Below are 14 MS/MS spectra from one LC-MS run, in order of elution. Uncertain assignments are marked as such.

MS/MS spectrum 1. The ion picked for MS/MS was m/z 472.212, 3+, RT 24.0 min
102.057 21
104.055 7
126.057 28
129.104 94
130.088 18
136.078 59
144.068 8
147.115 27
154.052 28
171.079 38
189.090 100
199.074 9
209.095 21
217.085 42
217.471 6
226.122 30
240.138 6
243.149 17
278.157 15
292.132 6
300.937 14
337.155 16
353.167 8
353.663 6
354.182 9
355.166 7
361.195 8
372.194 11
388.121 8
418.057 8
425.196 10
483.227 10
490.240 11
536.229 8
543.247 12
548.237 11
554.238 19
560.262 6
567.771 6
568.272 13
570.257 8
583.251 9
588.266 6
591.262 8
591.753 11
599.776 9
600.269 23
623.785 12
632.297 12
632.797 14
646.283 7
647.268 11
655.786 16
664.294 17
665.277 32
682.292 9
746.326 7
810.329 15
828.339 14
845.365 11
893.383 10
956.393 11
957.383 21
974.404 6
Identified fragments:
102.057	immonium E
104.055	immonium M
129.104	y1-18
130.088	y1-17
136.078	immonium Y
147.115	y1
189.090	a2
199.074	b2-18
217.085	b2
278.157	y2
354.182	internal NKE(-h2o)
361.195	y3-64
372.194	internal ENK
425.196	y3
483.227	internal ENKE(-h2o)
490.240	y4-64
536.229	y4-18
554.238	y4
567.771	y9-64(2+)
570.257	b5
591.262	y9-17(2+)
599.776	y9(2+)
632.297	y10-64(2+)
632.797	y10-64(2+) M+1
655.786	y10-17(2+)
664.294	y10(2+)
665.277	y5-17
682.292	y5
828.339	y6-17
845.365	y6
956.393	y7
Candidate peptides: {"SENKE(-h2o)YQEM(ox)MK": "toss-up", "SE(-h2o)NKEYQEM(ox)MK": "long shot", "S(-h2o)ENKEYQEM(ox)MK": "long shot"}
The doubt is over which residue is modified.

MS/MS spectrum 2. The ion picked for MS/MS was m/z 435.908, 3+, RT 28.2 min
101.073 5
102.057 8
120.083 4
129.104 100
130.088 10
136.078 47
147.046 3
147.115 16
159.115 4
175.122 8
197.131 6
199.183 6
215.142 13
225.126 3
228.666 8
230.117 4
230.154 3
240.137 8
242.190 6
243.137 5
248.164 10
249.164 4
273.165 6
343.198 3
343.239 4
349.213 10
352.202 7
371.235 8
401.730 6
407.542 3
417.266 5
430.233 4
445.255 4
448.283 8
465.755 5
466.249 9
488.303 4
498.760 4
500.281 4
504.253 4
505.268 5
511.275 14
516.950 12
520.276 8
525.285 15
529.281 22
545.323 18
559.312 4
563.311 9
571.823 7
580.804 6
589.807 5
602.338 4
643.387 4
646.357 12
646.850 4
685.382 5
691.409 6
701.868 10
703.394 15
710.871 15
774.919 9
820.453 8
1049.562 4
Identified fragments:
136.078	immonium Y
175.122	y1
230.117	internal TGA
249.164	a2
273.165	y5(2+)
343.198	y7-18(2+)
352.202	y7(2+)
401.730	y8(2+)
417.266	y3
430.233	prec-17(3+)
445.255	y9(2+)
488.303	y4
504.253	b5
545.323	y5
563.311	y12-17(2+)
571.823	y12(2+)
685.382	y7-18
703.394	y7
Candidate peptides: {"YLT(-h2o)GSVGTGANKR": "likely", "YLTGS(-h2o)VGTGANKR": "long shot"}
The doubt is over which residue is modified.

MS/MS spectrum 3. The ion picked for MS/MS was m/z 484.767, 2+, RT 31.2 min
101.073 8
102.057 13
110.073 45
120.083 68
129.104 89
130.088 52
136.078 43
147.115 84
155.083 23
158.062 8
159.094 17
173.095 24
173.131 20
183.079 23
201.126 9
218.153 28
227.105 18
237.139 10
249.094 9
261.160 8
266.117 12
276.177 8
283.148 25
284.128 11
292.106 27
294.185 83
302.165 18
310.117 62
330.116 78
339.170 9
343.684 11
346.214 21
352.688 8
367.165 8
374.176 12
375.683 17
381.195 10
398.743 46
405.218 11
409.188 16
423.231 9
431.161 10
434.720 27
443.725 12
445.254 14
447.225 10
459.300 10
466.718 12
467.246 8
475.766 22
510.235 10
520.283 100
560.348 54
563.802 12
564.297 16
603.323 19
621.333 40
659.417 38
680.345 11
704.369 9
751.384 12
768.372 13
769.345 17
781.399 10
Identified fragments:
110.073	immonium H
129.104	y1-18
130.088	y1-17
147.115	y1
201.126	y2-17
218.153	y2
292.106	b3-18
310.117	b3
346.214	y4
381.195	a4
398.743	y8(2+)
409.188	b4
459.300	y5
475.766	prec-18(2+)
510.235	b5
560.348	y6
659.417	y7
680.345	b7
751.384	b8
Candidate peptides: {"GDHVTIGAAK": "near certain"}
Calculated mass: 967.5087 Da
Share of listed intensity explained: 41%

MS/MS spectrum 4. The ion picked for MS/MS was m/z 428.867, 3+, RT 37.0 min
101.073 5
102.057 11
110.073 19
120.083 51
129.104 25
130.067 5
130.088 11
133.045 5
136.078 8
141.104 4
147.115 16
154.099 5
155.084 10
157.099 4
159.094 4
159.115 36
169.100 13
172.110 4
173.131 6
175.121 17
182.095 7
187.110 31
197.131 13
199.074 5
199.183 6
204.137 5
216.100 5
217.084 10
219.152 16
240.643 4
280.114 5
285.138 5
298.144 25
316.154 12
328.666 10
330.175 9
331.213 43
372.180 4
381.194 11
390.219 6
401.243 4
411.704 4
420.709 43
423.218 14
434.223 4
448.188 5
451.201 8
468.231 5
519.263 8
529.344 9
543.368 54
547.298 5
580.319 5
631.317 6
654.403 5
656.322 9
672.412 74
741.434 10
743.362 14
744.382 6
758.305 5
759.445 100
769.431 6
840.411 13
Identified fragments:
101.073	a1
110.073	immonium H
120.083	immonium F
129.104	y1-18
130.088	y1-17
133.045	immonium C(cam)
147.115	y1
187.110	y2-17
204.137	y2
448.188	y7(2+)
451.201	y4
758.305	y6
Candidate peptides: {"QIFHC(cam)FSC(cam)GK picked at isotope +1": "likely"}

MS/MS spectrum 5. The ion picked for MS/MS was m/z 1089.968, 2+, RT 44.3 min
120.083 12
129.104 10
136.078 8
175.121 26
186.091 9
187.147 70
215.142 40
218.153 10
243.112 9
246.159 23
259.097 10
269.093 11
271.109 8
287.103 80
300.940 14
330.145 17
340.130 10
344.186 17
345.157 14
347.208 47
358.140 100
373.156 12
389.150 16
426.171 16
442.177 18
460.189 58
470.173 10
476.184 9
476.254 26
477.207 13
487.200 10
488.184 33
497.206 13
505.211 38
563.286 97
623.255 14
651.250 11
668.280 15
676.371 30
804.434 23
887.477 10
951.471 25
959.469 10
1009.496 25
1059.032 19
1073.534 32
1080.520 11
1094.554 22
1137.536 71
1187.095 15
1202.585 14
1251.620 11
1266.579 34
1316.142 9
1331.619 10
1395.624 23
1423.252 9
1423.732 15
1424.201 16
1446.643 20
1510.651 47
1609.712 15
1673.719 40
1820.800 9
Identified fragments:
120.083	immonium F
136.078	immonium Y
175.121	y1
186.091	internal NA
243.112	internal GNA
246.159	y2
259.097	internal EE
269.093	b3-18
287.103	b3
330.145	a4
340.130	b4-18
347.208	y3
358.140	b4
426.171	internal FYD
476.254	y4
487.200	b5-18
488.184	b5-17
497.206	internal AFYD
505.211	b5
563.286	y5
651.250	b6-17
668.280	b6
676.371	y6
804.434	y7
951.471	y8
1073.534	y10-64
1080.520	y9
1137.536	y10
1202.585	y11-64
1266.579	y11
1331.619	y12-64
1395.624	y12
1510.651	y13
1609.712	y14-64
1673.719	y14
1820.800	y15
Candidate peptides: {"DGNAFYDEEGEM(ox)QLSETAR picked at isotope +1": "near certain"}
Calculated mass: 2176.8855 Da
Share of listed intensity explained: 66%

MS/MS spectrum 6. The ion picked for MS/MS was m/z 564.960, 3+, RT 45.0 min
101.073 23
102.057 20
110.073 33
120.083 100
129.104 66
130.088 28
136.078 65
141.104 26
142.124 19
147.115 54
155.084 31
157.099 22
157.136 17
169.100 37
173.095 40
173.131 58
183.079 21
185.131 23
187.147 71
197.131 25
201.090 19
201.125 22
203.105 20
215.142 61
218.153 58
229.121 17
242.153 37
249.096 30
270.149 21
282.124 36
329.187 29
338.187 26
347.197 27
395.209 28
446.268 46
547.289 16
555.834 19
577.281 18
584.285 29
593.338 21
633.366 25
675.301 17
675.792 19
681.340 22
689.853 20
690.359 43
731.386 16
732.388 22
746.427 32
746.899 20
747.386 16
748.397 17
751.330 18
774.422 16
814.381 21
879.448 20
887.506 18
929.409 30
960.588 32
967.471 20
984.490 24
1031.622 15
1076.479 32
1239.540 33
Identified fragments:
102.057	a1
110.073	immonium H
120.083	immonium F
129.104	y1-18
130.088	y1-17
136.078	immonium Y
147.115	y1
173.095	a2
183.079	b2-18
201.090	b2
201.125	y2-17
218.153	y2
242.153	internal ALG
282.124	internal GSH
329.187	y3-18
338.187	internal SHI
347.197	y3
395.209	internal LGSH
446.268	y4
577.281	b6-18
593.338	y5
681.340	y12-17(2+)
689.853	y12(2+)
690.359	y12(2+) M+1
967.471	b9-18
984.490	y8
Candidate peptides: {"EALGSHIYNNFVEAK picked at isotope +1": "near certain"}
Calculated mass: 1690.8315 Da
Share of listed intensity explained: 48%

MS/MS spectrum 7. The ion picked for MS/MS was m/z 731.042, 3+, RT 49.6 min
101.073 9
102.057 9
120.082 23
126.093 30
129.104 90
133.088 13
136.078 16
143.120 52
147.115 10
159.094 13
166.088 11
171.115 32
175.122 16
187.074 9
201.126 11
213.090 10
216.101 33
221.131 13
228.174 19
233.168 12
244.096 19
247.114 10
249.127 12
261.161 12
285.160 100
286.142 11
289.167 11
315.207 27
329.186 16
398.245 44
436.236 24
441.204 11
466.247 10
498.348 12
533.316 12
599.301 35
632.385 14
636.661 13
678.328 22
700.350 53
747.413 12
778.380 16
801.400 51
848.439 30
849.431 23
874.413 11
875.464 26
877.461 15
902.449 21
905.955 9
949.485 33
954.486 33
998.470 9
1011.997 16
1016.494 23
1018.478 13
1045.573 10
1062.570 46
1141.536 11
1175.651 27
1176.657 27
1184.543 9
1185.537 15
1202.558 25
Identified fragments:
101.073	immonium Q
102.057	immonium E
120.082	immonium F
136.078	immonium Y
175.122	y1
228.174	b2
286.142	internal AVD
289.167	y2
436.236	y3
533.316	b5
599.301	y4
632.385	b6
700.350	y5
747.413	b7
801.400	y6
902.449	y7
1016.494	y8
1045.573	b10
1184.543	y10-18
1185.537	y10-17
1202.558	y10
Candidate peptides: {"VKFSAVDQLGENTTTYFNR picked at isotope +1": "near certain"}
Calculated mass: 2189.0753 Da
Share of listed intensity explained: 30%

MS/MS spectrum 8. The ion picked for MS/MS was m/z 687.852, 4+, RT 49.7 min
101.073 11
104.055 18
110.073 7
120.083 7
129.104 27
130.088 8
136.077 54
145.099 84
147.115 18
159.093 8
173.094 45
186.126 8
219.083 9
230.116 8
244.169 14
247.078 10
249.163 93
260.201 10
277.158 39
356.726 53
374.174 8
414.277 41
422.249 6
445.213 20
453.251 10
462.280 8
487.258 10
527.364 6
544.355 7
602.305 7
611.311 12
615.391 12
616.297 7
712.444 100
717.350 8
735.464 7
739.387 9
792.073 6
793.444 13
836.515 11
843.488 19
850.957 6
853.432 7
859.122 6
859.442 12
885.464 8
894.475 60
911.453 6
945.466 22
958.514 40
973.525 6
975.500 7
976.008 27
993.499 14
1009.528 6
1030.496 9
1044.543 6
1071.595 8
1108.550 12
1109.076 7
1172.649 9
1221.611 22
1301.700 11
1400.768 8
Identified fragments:
101.073	immonium Q
110.073	immonium H
129.104	y1-18
130.088	y1-17
145.099	a2
147.115	y1
159.093	immonium W
173.094	b2
230.116	b3
260.201	y2
374.174	b5
414.277	y4
527.364	y5
735.464	y7
739.387	y21(3+)
792.073	y23(3+)
836.515	y8
973.525	y17(2+)
1044.543	y19(2+)
Candidate peptides: {"TAGGSGTGAAAQHSQSLENWTAHIPGLK picked at isotope +1": "likely", "TAGGSGTGAAAQHSQSLEN(deam)WTAHIPGLK": "long shot"}
The extra dalton could be deamidation or an isotope peak.

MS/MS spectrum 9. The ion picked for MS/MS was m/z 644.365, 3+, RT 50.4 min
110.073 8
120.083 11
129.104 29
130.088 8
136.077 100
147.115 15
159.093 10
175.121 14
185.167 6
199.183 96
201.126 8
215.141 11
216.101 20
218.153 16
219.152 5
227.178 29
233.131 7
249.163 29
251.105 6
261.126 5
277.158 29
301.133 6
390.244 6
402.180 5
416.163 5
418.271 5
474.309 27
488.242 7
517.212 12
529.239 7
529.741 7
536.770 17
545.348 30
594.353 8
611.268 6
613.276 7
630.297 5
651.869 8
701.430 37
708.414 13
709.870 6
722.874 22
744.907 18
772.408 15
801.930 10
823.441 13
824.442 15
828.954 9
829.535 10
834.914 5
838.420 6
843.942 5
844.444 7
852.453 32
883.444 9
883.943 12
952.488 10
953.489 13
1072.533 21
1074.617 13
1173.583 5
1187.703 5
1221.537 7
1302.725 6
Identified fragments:
129.104	y1-18
130.088	y1-17
147.115	y1
159.093	immonium W
199.183	a2
201.126	y2-17
218.153	y2
227.178	b2
402.180	internal TNW
416.163	internal NWD
418.271	y4
517.212	internal TNWD
594.353	y11(2+)
651.869	y12(2+)
701.430	y7
744.907	y13(2+)
801.930	y14(2+)
843.942	y15-17(2+)
844.444	y15-17(2+) M+1
852.453	y15(2+)
953.489	b8-17
1074.617	y10
1187.703	y11
1302.725	y12
Candidate peptides: {"IITNWDINMKPSVTVAK picked at isotope +1": "near certain"}
Calculated mass: 1929.0394 Da
Share of listed intensity explained: 42%

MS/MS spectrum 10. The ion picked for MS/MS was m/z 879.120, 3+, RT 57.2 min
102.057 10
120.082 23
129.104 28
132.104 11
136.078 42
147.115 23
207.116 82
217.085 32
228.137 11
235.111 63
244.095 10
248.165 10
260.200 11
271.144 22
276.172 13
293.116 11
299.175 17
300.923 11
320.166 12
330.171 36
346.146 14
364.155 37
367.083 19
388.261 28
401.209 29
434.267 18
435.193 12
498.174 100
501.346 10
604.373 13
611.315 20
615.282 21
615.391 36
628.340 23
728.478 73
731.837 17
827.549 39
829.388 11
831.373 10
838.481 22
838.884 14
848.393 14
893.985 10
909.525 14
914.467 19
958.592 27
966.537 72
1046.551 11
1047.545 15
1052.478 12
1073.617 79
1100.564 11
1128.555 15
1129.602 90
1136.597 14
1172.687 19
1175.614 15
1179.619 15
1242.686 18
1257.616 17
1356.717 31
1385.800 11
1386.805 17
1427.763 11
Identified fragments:
102.057	immonium E
129.104	y1-18
136.078	immonium Y
147.115	y1
207.116	a2
228.137	internal IN
235.111	b2
244.095	internal NE
260.200	y2
293.116	internal YE
346.146	b3-18
364.155	b3
388.261	y4
435.193	b4
501.346	y5
615.391	y6
728.478	y7
731.837	b14(2+)
827.549	y8
838.884	b16(2+)
848.393	b8
893.985	y17(2+)
958.592	y9
1073.617	y10
1172.687	y11
Candidate peptides: {"AYEANDAIKN(deam)GANEVDMVINIGALK picked at isotope +1": "likely", "AYEANDAIKNGAN(deam)EVDMVINIGALK picked at isotope +1": "long shot"}

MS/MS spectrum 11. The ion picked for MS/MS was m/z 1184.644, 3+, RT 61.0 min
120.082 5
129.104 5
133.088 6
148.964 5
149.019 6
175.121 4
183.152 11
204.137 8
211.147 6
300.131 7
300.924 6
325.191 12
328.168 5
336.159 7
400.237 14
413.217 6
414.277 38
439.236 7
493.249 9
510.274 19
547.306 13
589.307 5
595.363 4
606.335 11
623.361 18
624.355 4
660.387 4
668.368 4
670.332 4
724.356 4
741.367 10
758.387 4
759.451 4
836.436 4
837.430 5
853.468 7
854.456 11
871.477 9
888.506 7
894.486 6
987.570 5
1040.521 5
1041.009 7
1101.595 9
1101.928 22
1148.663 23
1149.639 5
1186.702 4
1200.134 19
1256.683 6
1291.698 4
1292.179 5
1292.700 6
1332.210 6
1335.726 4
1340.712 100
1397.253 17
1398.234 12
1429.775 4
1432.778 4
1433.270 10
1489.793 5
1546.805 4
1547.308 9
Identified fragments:
120.082	immonium F
175.121	y1
183.152	internal PI-28
211.147	internal PI
300.131	internal NNA
325.191	internal PIN
328.168	b3-18
400.237	y3
413.217	internal INNA
439.236	internal PINN
510.274	internal PINNA
547.306	y4
660.387	y5
670.332	b6-17
741.367	b7-17
758.387	b7
759.451	y6
853.468	b8-18
854.456	b8-17
871.477	b8
888.506	y7
987.570	y8
1101.595	y30(3+)
1101.928	y30(3+) M+1
1186.702	y10
1200.134	y21(2+)
1256.683	y22(2+)
1292.179	y23(2+)
1332.210	b25(2+)
1340.712	y24(2+)
1397.253	y25(2+)
1429.775	y12
1432.778	y26(2+)
1433.270	y26(2+) M+1
1489.793	y27(2+)
1546.805	y28(2+)
1547.308	y28(2+) M+1
Candidate peptides: {"FTPINNALPAIGELNQAEEVNEAKVEVIFPQR picked at isotope +1": "near certain"}
Calculated mass: 3549.8467 Da
Share of listed intensity explained: 65%

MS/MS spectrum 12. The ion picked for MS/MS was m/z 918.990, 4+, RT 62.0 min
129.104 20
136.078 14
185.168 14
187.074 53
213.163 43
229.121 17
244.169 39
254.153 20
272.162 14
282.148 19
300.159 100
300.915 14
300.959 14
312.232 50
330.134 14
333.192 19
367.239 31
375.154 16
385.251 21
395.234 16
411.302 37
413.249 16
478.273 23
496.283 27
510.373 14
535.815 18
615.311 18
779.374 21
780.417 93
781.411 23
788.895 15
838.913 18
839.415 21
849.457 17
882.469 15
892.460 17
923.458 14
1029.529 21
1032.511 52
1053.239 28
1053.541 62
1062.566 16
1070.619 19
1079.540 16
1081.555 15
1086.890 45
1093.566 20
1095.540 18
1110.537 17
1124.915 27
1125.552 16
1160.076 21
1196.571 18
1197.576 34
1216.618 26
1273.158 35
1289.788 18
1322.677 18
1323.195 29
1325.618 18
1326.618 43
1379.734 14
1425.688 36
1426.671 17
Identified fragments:
129.104	y1-18
187.074	b2
244.169	y2
272.162	a3
282.148	b3-18
300.159	b3
330.134	internal AEE
385.251	a4
395.234	b4-18
413.249	b4
496.283	b5-18
838.913	y14(2+)
839.415	y14(2+) M+1
849.457	y7
1029.529	y27(3+)
1079.540	y9
1086.890	y29(3+)
1095.540	y19(2+)
1160.076	y20(2+)
1216.618	y21(2+)
1273.158	y22(2+)
1322.677	y23(2+)
Candidate peptides: {"EGLITAEEALVLLENEAKAPEENKTETFVEEPK picked at isotope +2": "very likely"}
Calculated mass: 3669.8513 Da
Share of listed intensity explained: 36%

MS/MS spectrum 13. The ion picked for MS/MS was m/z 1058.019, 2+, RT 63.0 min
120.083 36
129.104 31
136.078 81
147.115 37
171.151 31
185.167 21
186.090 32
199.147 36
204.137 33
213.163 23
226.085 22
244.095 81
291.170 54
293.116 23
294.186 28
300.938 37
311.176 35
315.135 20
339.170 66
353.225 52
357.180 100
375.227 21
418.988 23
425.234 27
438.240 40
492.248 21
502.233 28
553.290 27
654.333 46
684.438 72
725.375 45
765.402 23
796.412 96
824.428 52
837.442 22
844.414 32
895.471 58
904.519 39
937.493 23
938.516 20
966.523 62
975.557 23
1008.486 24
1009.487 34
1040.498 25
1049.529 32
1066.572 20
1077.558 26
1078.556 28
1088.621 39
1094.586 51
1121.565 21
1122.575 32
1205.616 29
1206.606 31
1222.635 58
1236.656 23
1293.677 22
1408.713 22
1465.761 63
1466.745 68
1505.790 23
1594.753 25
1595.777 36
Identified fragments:
120.083	immonium F
129.104	y1-18
136.078	immonium Y
147.115	y1
226.085	b2-18
244.095	b2
293.116	internal YE
294.186	y2
339.170	b3-18
357.180	b3
425.234	y3
502.233	b4-18
553.290	y4
654.333	y5
725.375	y6
796.412	y7
895.471	y8
966.523	y9
1077.558	y10-17
1078.556	y10-17 M+1
1094.586	y10
1205.616	y11-17
1222.635	y11
1408.713	y12
1465.761	y13
1594.753	y14
Candidate peptides: {"ENLYEGWQQAVAATQMFK picked at isotope +1": "near certain"}
Calculated mass: 2112.9939 Da
Share of listed intensity explained: 50%

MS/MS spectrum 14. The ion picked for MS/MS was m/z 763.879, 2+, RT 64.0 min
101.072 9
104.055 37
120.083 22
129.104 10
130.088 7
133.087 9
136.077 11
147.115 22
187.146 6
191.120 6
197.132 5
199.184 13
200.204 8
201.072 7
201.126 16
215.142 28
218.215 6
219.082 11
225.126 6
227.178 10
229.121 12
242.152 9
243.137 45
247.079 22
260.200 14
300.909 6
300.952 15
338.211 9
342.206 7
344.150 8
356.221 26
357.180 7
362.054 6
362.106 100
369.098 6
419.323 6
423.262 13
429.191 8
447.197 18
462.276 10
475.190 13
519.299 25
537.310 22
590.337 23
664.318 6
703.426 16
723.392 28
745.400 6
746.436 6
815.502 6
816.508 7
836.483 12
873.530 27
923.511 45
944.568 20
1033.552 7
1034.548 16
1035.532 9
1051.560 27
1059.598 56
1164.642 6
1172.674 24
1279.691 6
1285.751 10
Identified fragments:
101.072	immonium Q
104.055	immonium M
129.104	y1-18
130.088	y1-17
136.077	immonium Y
147.115	y1
219.082	a2
247.079	b2
260.200	y2
344.150	internal DDL
357.180	internal DLQ
362.106	b3
423.262	y3
447.197	a4
475.190	b4
519.299	y4-18
537.310	y4
723.392	y5
836.483	y6
923.511	y7
1033.552	y8-18
1034.548	y8-17
1051.560	y8
1164.642	y9
1279.691	y10
Candidate peptides: {"MDDLQSLWNYLK picked at isotope +1": "near certain"}
Calculated mass: 1524.7283 Da
Share of listed intensity explained: 49%

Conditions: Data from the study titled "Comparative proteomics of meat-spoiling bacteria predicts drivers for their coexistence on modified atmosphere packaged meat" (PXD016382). Conditions of this sample: material: bacterial cells; medium: meat simulation medium; time: exponential growth phase. Proteolysis was carried out with trypsin. Acquired on Q Exactive HF-X with HCD.